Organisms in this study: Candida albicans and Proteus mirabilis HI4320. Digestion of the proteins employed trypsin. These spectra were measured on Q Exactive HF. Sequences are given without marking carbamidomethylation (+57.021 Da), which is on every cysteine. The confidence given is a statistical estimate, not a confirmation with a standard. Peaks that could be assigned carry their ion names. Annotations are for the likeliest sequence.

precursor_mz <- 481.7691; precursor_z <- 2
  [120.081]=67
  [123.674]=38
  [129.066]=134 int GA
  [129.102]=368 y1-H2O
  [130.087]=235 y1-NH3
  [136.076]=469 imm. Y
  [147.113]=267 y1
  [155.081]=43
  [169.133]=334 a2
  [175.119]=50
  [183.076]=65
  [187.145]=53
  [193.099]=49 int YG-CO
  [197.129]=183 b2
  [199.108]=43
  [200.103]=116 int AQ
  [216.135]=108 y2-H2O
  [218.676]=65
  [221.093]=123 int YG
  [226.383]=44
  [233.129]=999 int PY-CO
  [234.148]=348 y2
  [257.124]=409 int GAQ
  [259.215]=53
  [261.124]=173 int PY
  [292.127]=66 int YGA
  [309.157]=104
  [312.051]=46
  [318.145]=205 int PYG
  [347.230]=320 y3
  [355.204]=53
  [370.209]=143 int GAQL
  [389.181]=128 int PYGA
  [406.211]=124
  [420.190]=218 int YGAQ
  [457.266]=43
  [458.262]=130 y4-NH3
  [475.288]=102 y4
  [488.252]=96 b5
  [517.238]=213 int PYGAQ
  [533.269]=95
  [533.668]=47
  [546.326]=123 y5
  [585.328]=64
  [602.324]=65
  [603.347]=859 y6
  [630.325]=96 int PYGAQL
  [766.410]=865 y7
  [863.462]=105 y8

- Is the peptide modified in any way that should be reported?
  Negative.

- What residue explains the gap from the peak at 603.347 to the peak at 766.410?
  gap=163.063; residue=tyrosine (Y); residue mass=163.063

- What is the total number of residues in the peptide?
  The peptide has 9 residues.

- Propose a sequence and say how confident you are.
  VPYGAQLSK
Probability: 0.99
Other possibilities: none found

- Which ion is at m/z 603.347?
  The signal at m/z 603.347 is annotated y6: the last 6 residues (GAQLSK), charge 1+.

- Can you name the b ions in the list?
  b2 and b5.

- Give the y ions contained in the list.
  y1, y2, y3, y4, y5, y6, y7 and y8.

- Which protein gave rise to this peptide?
  DNA-directed RNA polymerase subunit beta' (rpoC, B4EYU8, Proteus mirabilis), residues 997 to 1005.